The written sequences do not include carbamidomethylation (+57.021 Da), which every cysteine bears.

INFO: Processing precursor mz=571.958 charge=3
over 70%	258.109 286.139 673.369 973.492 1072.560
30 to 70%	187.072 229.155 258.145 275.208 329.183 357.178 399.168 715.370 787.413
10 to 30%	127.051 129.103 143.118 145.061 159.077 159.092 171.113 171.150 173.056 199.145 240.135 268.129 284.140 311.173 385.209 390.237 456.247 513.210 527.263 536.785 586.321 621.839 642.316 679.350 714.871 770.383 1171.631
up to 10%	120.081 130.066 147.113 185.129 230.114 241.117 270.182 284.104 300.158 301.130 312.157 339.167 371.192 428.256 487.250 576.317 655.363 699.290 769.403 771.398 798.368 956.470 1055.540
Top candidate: DGLADAVVWNPWDKK
Assignment confidence: 99%
Modified residues: none | Molecular formula: C79H116N20O23 | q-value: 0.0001 | Precursor neutral mass: 1712.852 Da | Residues whose order the peaks leave open: D1-G2
Fragment annotation: 129.103 y1-H2O, 143.118 GL-CO internal, 145.061 a2, 147.113 y1, 159.077 AD-CO internal, 159.092 immonium W, 171.113 GL internal, 171.150 VV-CO internal, 173.056 b2, 185.129 LA internal, 187.072 AD internal, 199.145 VV internal, 258.109 ADA internal, 258.145 a3, 268.129 b3-H2O, 270.182 AVV internal, 275.208 y2, 284.140 PW internal, 286.139 b3, 300.158 LAD internal, 301.130 WN internal, 329.183 a4, 339.167 b4-H2O, 357.178 b4, 371.192 LADA internal, 385.209 y6-H2O++, 390.237 y3, 399.168 PWD internal, 487.250 y7++, 513.210 NPWD internal, 527.263 PWDK internal, 536.785 y8++, 576.317 y4, 586.321 y9++, 621.839 y10++, 642.316 b7, 655.363 y5-H2O, 673.369 y5, 679.350 y11++, 714.871 y12++, 715.370 y12++ iso1, 769.403 y6-H2O, 770.383 y6-NH3, 787.413 y6, 956.470 y7-NH3, 973.492 y7, 1055.540 y8-NH3, 1072.560 y8, 1171.631 y9

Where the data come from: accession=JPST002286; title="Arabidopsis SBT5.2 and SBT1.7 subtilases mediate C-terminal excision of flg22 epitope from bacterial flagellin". Recorded for this sample: organism: Arabidopsis thaliana; strain: Columbia; material: submerged culture medium; genotype: wild type; medium: B5 liquid medium with 1% sucrose; extract: Lys-C/trypsin digest. Protein cleavage by trypsin. Fragmentation by HCD; spectra measured on Q Exactive.